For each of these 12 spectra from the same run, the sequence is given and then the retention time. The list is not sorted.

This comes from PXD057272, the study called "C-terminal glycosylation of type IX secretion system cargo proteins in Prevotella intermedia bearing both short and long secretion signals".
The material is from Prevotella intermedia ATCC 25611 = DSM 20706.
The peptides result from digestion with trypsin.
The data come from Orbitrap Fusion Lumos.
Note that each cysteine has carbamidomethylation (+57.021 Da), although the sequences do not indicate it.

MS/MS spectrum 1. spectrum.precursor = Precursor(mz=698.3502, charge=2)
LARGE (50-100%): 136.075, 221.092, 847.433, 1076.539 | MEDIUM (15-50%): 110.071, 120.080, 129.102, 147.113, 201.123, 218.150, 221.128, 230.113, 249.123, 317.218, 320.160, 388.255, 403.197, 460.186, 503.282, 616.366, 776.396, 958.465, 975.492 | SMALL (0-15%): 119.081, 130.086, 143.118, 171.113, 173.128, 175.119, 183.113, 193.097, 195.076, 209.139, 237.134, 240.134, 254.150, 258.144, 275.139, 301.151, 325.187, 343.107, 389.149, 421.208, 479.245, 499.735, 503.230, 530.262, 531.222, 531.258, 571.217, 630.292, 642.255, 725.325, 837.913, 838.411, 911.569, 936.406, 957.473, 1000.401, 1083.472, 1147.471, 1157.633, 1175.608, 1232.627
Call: YGVTQACLDAVAK
ID confidence: very high
Annotation:
- y1-H2O, 129.102
- y1-NH3, 130.086
- immonium Y, 136.075
- int(AV-CO), 143.118
- y1, 147.113
- int(AV), 171.113
- a2, 193.097
- y2-NH3, 201.123
- y2, 218.150
- b2, 221.092
- int(TQ), 230.113
- int(GVT-H2O), 240.134
- int(GVT), 258.144
- int(TQA), 301.151
- y3, 317.218
- b3, 320.160
- y4, 388.255
- int(CLD), 389.149
- b4-H2O, 403.197
- b4, 421.208
- int(ACLD), 460.186
- y9-H2O^2, 479.245
- y5, 503.282
- y10-NH3^2, 530.262
- b5-H2O, 531.258
- y6, 616.366
- y7, 776.396
- y8, 847.433
- y9-H2O, 957.473
- y9-NH3, 958.465
- y9, 975.492
- y10, 1076.539
- y11, 1175.608
- y12, 1232.627
RT: 34.1 min

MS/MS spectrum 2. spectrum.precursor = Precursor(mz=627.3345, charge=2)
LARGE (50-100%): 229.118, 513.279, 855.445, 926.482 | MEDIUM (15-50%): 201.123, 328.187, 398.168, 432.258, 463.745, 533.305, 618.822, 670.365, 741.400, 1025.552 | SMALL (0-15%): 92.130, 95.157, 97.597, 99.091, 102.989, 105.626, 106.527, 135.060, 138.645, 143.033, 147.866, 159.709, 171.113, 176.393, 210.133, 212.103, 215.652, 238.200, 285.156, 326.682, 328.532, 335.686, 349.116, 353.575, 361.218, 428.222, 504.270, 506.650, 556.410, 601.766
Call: VEVANAHTAVSR
ID confidence: very high
Annotation:
- int(VA), 171.113
- a2, 201.123
- b2, 229.118
- int(VAN), 285.156
- y6-H2O^2, 326.682
- b3, 328.187
- y6^2, 335.686
- y3, 361.218
- y8^2, 428.222
- y4, 432.258
- y9^2, 463.745
- y10-H2O^2, 504.270
- y10^2, 513.279
- y5, 533.305
- prec-NH3^2, 618.822
- y6, 670.365
- y7, 741.400
- y8, 855.445
- y9, 926.482
- y10, 1025.552
RT: 21.3 min

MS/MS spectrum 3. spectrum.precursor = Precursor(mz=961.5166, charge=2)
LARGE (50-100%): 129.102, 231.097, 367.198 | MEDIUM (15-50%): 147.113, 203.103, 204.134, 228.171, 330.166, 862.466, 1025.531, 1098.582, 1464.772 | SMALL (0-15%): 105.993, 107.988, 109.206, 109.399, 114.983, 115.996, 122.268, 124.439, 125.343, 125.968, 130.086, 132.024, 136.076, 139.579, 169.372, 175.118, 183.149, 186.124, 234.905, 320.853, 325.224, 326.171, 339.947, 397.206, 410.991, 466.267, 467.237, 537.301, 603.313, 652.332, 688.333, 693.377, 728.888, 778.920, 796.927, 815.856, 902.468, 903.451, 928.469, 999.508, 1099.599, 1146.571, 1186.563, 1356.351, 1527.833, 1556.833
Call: TEVKPVKDYPIDAVYGK
ID confidence: very high
Annotation:
- y1-H2O, 129.102
- y1-NH3, 130.086
- immonium Y, 136.076
- y1, 147.113
- y2-H2O, 186.124
- a2, 203.103
- y2, 204.134
- int(VK), 228.171
- b2, 231.097
- int(VKP), 325.224
- int(PID), 326.171
- b3, 330.166
- y3, 367.198
- int(PIDA), 397.206
- y4, 466.267
- y5, 537.301
- int(PVKDY), 603.313
- y6, 652.332
- b13^2, 728.888
- y8, 862.466
- y9, 1025.531
- y13, 1464.772
RT: 30.8 min

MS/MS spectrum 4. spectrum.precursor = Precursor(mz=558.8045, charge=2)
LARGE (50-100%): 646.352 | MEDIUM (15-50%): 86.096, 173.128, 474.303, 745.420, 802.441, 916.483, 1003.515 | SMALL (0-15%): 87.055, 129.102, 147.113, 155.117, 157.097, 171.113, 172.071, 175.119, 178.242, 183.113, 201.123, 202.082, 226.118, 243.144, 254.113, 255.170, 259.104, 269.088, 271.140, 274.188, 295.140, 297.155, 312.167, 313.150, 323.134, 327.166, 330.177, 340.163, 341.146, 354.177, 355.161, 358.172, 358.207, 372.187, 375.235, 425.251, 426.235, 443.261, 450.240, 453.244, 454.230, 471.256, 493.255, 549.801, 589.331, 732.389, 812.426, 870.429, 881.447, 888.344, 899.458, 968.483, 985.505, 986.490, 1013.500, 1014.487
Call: LSNGVGDVTVR
ID confidence: very high
Annotation:
- immonium L/I, 86.096
- immonium N, 87.055
- int(GV-CO), 129.102
- int(GV), 157.097
- int(NG), 172.071
- a2, 173.128
- y1, 175.119
- b2-H2O, 183.113
- b2, 201.123
- int(SN), 202.082
- int(SNG), 259.104
- int(NGV), 271.140
- y2, 274.188
- b3-H2O, 297.155
- b4-H2O, 354.177
- b4-NH3, 355.161
- int(SNGV), 358.172
- y3-NH3, 358.207
- b4, 372.187
- y3, 375.235
- a5, 443.261
- b5-H2O, 453.244
- b5-NH3, 454.230
- b5, 471.256
- y4, 474.303
- y10-H2O^2, 493.255
- prec-H2O^2, 549.801
- y5, 589.331
- y6, 646.352
- y7, 745.420
- y8, 802.441
- y9-NH3, 899.458
- y9, 916.483
- y10-H2O, 985.505
- y10-NH3, 986.490
- y10, 1003.515
RT: 27.6 min

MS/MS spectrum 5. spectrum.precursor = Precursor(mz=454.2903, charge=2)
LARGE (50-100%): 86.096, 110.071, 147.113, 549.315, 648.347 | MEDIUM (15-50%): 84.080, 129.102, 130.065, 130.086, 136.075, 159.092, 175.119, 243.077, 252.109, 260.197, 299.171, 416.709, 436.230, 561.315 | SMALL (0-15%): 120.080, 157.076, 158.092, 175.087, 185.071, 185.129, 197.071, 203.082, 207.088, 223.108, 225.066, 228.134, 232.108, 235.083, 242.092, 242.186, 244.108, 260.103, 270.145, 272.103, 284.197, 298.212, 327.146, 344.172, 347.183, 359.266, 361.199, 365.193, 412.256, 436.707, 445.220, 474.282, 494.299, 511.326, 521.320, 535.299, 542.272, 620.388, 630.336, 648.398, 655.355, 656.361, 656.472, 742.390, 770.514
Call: HNLALVLK
ID confidence: very high
Annotation:
- immonium K-NH3, 84.080
- immonium L/I, 86.096
- immonium H, 110.071
- y1-H2O, 129.102
- y1-NH3, 130.086
- y1, 147.113
- b2-NH3, 235.083
- y2-H2O, 242.186
- b2, 252.109
- y2, 260.197
- int(ALV), 284.197
- int(LAL), 298.212
- int(NLA), 299.171
- b3-H2O, 347.183
- y3, 359.266
- b3, 365.193
- int(NLAL), 412.256
- b4, 436.230
- a5, 521.320
- b5, 549.315
- y6, 656.472
- y7, 770.514
RT: 35.6 min

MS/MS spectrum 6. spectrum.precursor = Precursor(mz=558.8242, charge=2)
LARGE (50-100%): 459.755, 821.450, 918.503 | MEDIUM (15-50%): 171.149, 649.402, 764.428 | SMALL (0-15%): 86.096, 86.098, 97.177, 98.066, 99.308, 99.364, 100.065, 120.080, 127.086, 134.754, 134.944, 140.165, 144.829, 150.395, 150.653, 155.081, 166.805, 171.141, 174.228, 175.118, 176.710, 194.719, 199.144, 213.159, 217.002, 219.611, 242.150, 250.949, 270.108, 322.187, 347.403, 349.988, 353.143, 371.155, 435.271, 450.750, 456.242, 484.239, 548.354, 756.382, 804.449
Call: VVPGDTLLFR
ID confidence: very high
Annotation:
- immonium L/I, 86.096
- immonium F, 120.080
- int(PG-CO), 127.086
- int(PG), 155.081
- a2, 171.149
- y1, 175.118
- b2, 199.144
- int(PGD), 270.108
- y2, 322.187
- int(PGDT), 371.155
- y3, 435.271
- y8-H2O^2, 450.750
- y8^2, 459.755
- int(PGDTL), 484.239
- y4, 548.354
- y5, 649.402
- y6, 764.428
- y7, 821.450
- y8, 918.503
RT: 42.3 min

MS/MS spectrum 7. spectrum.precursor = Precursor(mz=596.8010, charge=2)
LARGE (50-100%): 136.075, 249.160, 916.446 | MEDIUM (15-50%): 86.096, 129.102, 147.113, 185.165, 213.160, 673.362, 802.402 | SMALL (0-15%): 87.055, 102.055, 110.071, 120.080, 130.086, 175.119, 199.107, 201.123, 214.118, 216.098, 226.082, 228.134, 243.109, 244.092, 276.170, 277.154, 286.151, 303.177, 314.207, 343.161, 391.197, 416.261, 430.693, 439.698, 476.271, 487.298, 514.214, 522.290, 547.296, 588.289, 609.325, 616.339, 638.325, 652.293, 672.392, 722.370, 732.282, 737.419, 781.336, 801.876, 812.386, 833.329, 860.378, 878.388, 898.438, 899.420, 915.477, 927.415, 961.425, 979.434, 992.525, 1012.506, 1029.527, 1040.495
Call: YINEGEAIQR
ID confidence: very high
Annotation:
- immonium L/I, 86.096
- immonium N, 87.055
- immonium E, 102.055
- immonium Y, 136.075
- y1, 175.119
- int(NE-CO), 216.098
- int(NE-H2O), 226.082
- int(IN), 228.134
- int(NE), 244.092
- a2, 249.160
- b2, 277.154
- y2-NH3, 286.151
- y2, 303.177
- b3, 391.197
- y3, 416.261
- y4, 487.298
- prec-NH3^2, 588.289
- y5, 616.339
- y6, 673.362
- y7, 802.402
- y8-H2O, 898.438
- y8-NH3, 899.420
- y8, 916.446
- y9-NH3, 1012.506
- y9, 1029.527
RT: 25.5 min

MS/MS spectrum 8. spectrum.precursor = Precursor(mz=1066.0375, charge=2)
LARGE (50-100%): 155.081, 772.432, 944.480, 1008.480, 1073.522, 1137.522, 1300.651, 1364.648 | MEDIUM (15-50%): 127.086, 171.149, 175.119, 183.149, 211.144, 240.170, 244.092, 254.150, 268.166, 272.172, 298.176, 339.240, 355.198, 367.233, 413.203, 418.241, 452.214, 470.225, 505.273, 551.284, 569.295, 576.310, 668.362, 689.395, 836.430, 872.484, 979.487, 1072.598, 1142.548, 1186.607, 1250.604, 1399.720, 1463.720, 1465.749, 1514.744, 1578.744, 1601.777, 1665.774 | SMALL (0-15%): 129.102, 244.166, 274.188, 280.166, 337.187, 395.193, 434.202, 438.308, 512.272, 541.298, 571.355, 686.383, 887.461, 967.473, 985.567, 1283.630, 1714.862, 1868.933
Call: VVGPLSDVNLEGDM[+15.9949]LASGSVR
ID confidence: very high
Annotation:
- a2, 171.149
- y1, 175.119
- int(VGP), 254.150
- int(GPL), 268.166
- y2, 274.188
- int(PLS-H2O), 280.166
- int(PLS), 298.176
- int(GPLS), 355.198
- int(VGPL), 367.233
- int(PLSD), 413.203
- y4, 418.241
- y5, 505.273
- int(PLSDV), 512.272
- y6, 576.310
- b7, 668.362
- y7, 689.395
- y8-CH4SO, 772.432
- y8, 836.430
- y9-CH4SO, 887.461
- y10-CH4SO, 944.480
- y10, 1008.480
- y11-CH4SO, 1073.522
- y11, 1137.522
- y12-CH4SO, 1186.607
- y12, 1250.604
- y13-CH4SO, 1300.651
- y13, 1364.648
- y14-CH4SO, 1399.720
- y14, 1463.720
- y15-CH4SO, 1514.744
- y15, 1578.744
- y16-CH4SO, 1601.777
- y16, 1665.774
- y17-CH4SO, 1714.862
- y19-CH4SO, 1868.933
RT: 45.1 min

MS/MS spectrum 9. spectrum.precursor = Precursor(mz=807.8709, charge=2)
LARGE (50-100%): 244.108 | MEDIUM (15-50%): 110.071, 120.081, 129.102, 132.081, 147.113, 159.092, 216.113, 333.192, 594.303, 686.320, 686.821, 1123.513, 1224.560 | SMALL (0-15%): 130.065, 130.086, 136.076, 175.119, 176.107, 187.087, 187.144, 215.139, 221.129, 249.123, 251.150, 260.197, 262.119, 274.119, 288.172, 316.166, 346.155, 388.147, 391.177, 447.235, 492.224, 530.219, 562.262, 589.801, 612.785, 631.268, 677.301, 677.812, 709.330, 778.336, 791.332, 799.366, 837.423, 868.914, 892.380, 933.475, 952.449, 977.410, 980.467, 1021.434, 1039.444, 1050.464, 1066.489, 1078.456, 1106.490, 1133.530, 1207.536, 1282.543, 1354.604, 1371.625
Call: GWFTGNDKDFNWK
ID confidence: very high
Annotation:
- immonium F, 120.081
- y1-H2O, 129.102
- y1-NH3, 130.086
- y1, 147.113
- immonium W, 159.092
- a2, 216.113
- int(FT-CO), 221.129
- b2, 244.108
- int(FT), 249.123
- int(FN), 262.119
- y2-NH3, 316.166
- y2, 333.192
- int(TGND), 388.147
- b3, 391.177
- y3, 447.235
- b4, 492.224
- y9^2, 562.262
- y4, 594.303
- y10^2, 612.785
- y11-NH3^2, 677.812
- y11^2, 686.320
- y11^2 iso1, 686.821
- y5, 709.330
- y6, 837.423
- y7, 952.449
- b9, 1021.434
- y8, 1066.489
- y9-NH3, 1106.490
- y9, 1123.513
- y10-NH3, 1207.536
- y10, 1224.560
- b11, 1282.543
- y11-NH3, 1354.604
- y11, 1371.625
RT: 39.8 min

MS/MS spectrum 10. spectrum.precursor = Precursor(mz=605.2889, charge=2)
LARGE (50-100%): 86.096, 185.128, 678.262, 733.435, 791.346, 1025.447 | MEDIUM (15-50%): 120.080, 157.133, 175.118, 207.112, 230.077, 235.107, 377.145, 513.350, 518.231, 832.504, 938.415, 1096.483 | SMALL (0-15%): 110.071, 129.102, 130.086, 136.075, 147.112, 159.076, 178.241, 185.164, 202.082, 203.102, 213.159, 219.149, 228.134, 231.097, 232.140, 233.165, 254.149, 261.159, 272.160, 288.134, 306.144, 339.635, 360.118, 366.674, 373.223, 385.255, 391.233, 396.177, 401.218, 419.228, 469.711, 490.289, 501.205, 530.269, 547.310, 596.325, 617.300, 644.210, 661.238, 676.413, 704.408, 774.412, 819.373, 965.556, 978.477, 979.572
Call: IASFICNNDR
ID confidence: very high
Annotation:
- immonium L/I, 86.096
- immonium F, 120.080
- a2, 157.133
- int(AS), 159.076
- y1, 175.118
- b2, 185.128
- int(SF-CO), 207.112
- int(FI-CO), 233.165
- int(SF), 235.107
- b3-H2O, 254.149
- int(FI), 261.159
- b3, 272.160
- int(ASF-H2O), 288.134
- int(ASF), 306.144
- y5^2, 339.635
- a4, 391.233
- y6^2, 396.177
- b4-H2O, 401.218
- b4, 419.228
- y7^2, 469.711
- y4-NH3, 501.205
- y4, 518.231
- y5-NH3, 661.238
- y5, 678.262
- y6, 791.346
- y7, 938.415
- y8, 1025.447
- y9, 1096.483
Probable second peptide in the scan: NDFVGYPLRK [z=2] - y1 147.112, b2 230.077, b3 377.145, y4 513.350, y5 676.413, y6 733.435, y7 832.504, y8 979.572
RT: 30.1 min

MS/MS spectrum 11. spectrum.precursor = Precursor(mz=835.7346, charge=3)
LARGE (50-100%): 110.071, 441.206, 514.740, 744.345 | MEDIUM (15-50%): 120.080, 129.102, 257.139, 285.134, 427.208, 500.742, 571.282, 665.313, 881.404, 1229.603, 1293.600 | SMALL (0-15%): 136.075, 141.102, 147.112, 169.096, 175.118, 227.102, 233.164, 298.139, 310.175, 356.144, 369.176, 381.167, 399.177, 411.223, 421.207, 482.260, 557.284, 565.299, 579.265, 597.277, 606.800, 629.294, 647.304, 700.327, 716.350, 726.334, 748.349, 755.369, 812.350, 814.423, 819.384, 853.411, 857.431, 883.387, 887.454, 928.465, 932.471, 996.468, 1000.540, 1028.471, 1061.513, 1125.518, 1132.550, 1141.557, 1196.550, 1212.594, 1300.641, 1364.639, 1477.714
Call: HFNPTFHFIAPAELAM[+15.9949]PEEYK
ID confidence: very high
Annotation:
- immonium H, 110.071
- immonium F, 120.080
- y1-H2O, 129.102
- immonium Y, 136.075
- int(AP-CO), 141.102
- y1, 147.112
- int(AP), 169.096
- int(PE), 227.102
- a2, 257.139
- b2, 285.134
- int(PAE), 298.139
- y2, 310.175
- int(PEE), 356.144
- int(APAE), 369.176
- b3-H2O, 381.167
- b3, 399.177
- int(PAEL), 411.223
- y3-H2O, 421.207
- b7^2, 441.206
- int(PAELA), 482.260
- b8^2, 514.740
- b9^2, 571.282
- b5-H2O, 579.265
- b5, 597.277
- b10^2, 606.800
- int(PAELAM[+15.9949]), 629.294
- y11^2, 647.304
- y5, 665.313
- a6, 716.350
- b6-H2O, 726.334
- b6, 744.345
- y6-CH4SO, 748.349
- b13^2, 755.369
- y6, 812.350
- y7-CH4SO, 819.384
- a7, 853.411
- b7, 881.404
- y7, 883.387
- y8-CH4SO, 932.471
- y8, 996.468
- b8, 1028.471
- y9-CH4SO, 1061.513
- y9, 1125.518
- y10-CH4SO, 1132.550
- b9, 1141.557
- y10, 1196.550
- b10, 1212.594
- y11-CH4SO, 1229.603
- y11, 1293.600
- y12-CH4SO, 1300.641
- y12, 1364.639
- y13, 1477.714
RT: 42.9 min

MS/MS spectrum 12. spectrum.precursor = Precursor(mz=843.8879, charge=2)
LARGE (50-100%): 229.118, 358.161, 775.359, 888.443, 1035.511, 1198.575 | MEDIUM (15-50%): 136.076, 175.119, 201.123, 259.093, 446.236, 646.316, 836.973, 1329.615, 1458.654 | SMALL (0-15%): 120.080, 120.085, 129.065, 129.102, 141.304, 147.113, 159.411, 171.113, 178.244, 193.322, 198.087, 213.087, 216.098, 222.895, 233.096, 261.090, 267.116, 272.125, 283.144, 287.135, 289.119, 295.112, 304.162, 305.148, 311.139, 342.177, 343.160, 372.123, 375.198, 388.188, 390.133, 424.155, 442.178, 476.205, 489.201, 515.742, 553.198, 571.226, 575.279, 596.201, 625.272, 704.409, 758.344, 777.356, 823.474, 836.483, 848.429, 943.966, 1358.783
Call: VEEMYFIEAEAAER
ID confidence: very high
Annotation:
- immonium F, 120.080
- immonium Y, 136.076
- y1, 175.119
- a2, 201.123
- b2, 229.118
- int(EM-CO), 233.096
- int(EE), 259.093
- int(EM), 261.090
- int(MY-CO), 267.116
- int(AEA), 272.125
- int(YF-CO), 283.144
- y2-NH3, 287.135
- int(MY), 295.112
- y2, 304.162
- int(YF), 311.139
- int(AEAA), 343.160
- b3, 358.161
- int(EEM-H2O), 372.123
- y3, 375.198
- int(EEM), 390.133
- int(EMY), 424.155
- int(MYF), 442.178
- y4, 446.236
- b4, 489.201
- int(EEMY), 553.198
- int(EMYF), 571.226
- y5, 575.279
- y6, 646.316
- y7, 775.359
- y8, 888.443
- y9, 1035.511
- y10, 1198.575
- y11, 1329.615
- y12, 1458.654
RT: 44.0 min